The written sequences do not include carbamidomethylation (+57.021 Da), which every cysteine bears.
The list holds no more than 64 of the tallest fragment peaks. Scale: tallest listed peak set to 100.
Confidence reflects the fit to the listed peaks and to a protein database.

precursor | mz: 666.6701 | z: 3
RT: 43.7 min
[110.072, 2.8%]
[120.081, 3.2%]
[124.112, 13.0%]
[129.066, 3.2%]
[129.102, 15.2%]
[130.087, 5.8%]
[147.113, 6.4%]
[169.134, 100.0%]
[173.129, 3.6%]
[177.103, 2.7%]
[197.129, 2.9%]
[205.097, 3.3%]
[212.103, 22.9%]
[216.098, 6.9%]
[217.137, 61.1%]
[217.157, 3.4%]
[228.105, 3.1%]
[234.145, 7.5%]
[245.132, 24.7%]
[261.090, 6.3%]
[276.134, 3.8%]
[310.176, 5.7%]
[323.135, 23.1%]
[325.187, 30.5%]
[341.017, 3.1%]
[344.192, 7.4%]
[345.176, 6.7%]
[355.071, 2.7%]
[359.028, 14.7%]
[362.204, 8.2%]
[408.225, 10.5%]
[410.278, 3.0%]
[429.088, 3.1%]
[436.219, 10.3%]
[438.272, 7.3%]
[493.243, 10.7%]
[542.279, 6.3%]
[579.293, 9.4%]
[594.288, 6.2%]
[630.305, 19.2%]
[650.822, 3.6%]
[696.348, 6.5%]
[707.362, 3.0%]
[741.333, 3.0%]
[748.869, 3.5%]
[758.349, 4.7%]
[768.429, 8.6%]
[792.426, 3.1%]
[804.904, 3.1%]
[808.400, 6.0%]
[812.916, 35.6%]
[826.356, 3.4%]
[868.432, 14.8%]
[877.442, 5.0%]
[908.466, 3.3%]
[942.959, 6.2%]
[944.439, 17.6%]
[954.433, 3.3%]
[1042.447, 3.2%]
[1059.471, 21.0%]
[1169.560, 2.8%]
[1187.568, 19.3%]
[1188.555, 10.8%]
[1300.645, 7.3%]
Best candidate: LMEPNLIKDWQHMQSK (almost certain, 99%)
Formula: C88H140N24O25S2 | Share of listed intensity explained: 59% | Bonds covered: 13 of 15 | From protein: EF-hand calcium-binding domain-containing protein 7 (EFCAB7, A8K855) | Species: Homo sapiens
Fragment matches:
147.113: y1
234.145: y2
362.204: y3
493.243: y4
630.305: y5
944.439: y7
1059.471: y8
1187.568: y9
594.288: y9^2+
1300.645: y10
650.822: y10^2+
707.362: y11^2+
812.916: y13^2+
542.279: y13^3+
877.442: y14^2+
942.959: y15^2+
245.132: b2
129.102: y1-18
130.087: y1-17
344.192: y3-18
345.176: y3-17
741.333: y6-17
1042.447: y8-17
1169.560: y9-18
868.432: y14-18^2+
217.137: a2
212.103: internal-PN
216.098: internal-QS
261.090: internal-ME
325.187: internal-PNL
438.272: internal-PNLI
110.072: imm(H)

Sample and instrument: The sample was taken from Homo sapiens. Digestion was done with trypsin. Fragmentation by HCD.